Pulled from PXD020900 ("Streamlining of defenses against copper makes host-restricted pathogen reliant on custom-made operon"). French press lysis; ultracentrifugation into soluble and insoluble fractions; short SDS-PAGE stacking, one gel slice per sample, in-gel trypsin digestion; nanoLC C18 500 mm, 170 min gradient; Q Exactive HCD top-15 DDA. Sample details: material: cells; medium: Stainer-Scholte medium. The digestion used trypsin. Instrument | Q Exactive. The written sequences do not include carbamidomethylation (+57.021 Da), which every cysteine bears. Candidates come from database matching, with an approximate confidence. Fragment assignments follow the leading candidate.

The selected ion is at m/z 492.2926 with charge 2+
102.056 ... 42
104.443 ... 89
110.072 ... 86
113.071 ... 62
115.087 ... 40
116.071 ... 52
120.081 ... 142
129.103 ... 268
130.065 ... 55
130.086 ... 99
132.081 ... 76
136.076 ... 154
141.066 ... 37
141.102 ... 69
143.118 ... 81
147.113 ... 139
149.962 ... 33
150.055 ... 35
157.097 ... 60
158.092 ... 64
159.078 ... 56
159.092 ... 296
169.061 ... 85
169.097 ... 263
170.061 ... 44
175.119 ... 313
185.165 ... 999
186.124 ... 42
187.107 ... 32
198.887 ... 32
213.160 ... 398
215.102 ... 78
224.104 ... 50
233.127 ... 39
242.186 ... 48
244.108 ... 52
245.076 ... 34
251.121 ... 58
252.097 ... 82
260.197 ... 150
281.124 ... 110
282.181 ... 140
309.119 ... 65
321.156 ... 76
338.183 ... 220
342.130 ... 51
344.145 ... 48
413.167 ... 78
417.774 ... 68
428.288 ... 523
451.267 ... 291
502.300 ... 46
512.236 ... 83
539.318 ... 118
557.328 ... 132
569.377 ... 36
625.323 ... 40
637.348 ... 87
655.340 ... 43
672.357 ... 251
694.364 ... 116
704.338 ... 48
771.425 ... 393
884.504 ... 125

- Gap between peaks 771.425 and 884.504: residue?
  Difference 113.079, in line with leucine or isoleucine (L/I) (residue mass 113.084).

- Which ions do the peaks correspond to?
  147.113 [y1 +K]; 260.197 [y2 +L]; 428.288 [y4 +PA]; 557.328 [y5 +E]; 672.357 [y6 +D]; 771.425 [y7 +V]; 884.504 [y8 +L]; 213.160 [b2 +VL]; 129.103 [y1-18]; 130.086 [y1-17]; 242.186 [y2-18]; 539.318 [y5-18]; 185.165 [a2]; 141.102 [int PA-28]; 169.097 [int PA]; 187.107 [int VD-28]; 215.102 [int VD]; 245.076 [int DE]; 282.181 [int PAL]; 342.130 [int DEP]; 344.145 [int VDE]; 413.167 [int DEPA]; 102.056 [Imm-E]

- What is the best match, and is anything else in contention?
  VLVDEPALK [almost certain]

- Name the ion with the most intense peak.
  m/z 185.165 is assigned as a2, that is, the first 2 residues (VL), charge 1+, minus CO.

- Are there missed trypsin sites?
  The peptide contains none.

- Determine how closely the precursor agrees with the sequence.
  Using the theoretical m/z of 492.2922, one obtains an error of +0.8 ppm.